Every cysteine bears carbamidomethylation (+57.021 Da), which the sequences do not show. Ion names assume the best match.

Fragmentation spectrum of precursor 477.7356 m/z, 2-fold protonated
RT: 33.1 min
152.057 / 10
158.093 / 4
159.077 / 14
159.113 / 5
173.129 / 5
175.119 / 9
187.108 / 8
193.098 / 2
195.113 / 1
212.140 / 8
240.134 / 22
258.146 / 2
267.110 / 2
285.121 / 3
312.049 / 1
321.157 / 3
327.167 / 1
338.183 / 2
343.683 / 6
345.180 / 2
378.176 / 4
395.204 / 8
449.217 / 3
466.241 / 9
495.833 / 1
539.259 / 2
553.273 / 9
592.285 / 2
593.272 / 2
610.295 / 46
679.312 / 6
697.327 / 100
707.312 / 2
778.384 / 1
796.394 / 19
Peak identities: 158.09 is y1-NH3, 159.08 is b2, 159.11 is int. VS-CO, 175.12 is y1, 187.11 is int. VS, 240.13 is b3-H2O, 258.15 is b3, 321.16 is y2-NH3, 327.17 is b4-H2O, 338.18 is y2, 345.18 is b4, 378.18 is y3-NH3, 395.20 is y3, 466.24 is y4, 553.27 is y5, 592.29 is y6-H2O, 593.27 is y6-NH3, 610.30 is y6, 679.31 is y7-H2O, 697.33 is y7, 778.38 is y8-H2O, 796.39 is y8
Candidates:
  GTVSGSAGYR, probability 99%
Formula: C39H63N13O15; Bond coverage: 8 of 9; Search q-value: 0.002; Protein: DUF306 domain-containing protein (SPO2951, Q5LP97); Protein positions: 39-48; Species: Ruegeria pomeroyi; Precursor neutral mass: 953.457 Da

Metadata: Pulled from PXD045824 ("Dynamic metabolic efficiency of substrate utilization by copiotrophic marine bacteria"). The study covers Alteromonas macleodii and Ruegeria pomeroyi DSS-3. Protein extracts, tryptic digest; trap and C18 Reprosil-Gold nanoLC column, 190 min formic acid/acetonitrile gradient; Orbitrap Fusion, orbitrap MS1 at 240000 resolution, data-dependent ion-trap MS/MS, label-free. Recorded for this sample: strain: DSS-3; material: cells; medium: glucose + acetate. Cleaved with trypsin. The instrument was Orbitrap Fusion.